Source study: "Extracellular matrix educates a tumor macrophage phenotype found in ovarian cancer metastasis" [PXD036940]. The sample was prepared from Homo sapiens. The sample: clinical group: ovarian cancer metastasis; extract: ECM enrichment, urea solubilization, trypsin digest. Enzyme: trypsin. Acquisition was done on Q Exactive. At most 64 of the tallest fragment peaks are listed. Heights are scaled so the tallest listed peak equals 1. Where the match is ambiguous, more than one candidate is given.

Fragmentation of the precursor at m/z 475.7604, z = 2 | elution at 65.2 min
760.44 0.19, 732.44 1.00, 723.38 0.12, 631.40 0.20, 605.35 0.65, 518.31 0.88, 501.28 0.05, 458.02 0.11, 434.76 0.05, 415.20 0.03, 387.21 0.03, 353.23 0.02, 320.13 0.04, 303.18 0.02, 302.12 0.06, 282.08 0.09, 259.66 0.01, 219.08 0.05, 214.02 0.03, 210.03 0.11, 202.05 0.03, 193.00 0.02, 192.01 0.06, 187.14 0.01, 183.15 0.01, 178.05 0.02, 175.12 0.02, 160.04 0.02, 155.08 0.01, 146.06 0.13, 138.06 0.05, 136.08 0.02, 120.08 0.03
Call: AM(+15.99)TIPFVR (99%)
Intensity explained: 57%
Bond coverage: 4 of 7
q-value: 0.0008
Protein match: Trifunctional enzyme subunit alpha, mitochondrial (HADHA, P40939)
Species: Homo sapiens
Measured neutral mass: 949.506 Da
Peptide ends: one end was not made by the enzyme
Order not shown by the fragments: A1-M2, P5-V7
Identified fragments:
120.08  immonium F
155.08  b2-CH4SO
175.12  y1
219.08  b2
259.66  y4++
302.12  b3-H2O
320.13  b3
415.20  b4-H2O
501.28  y4-NH3
518.31  y4
631.40  y5
732.44  y6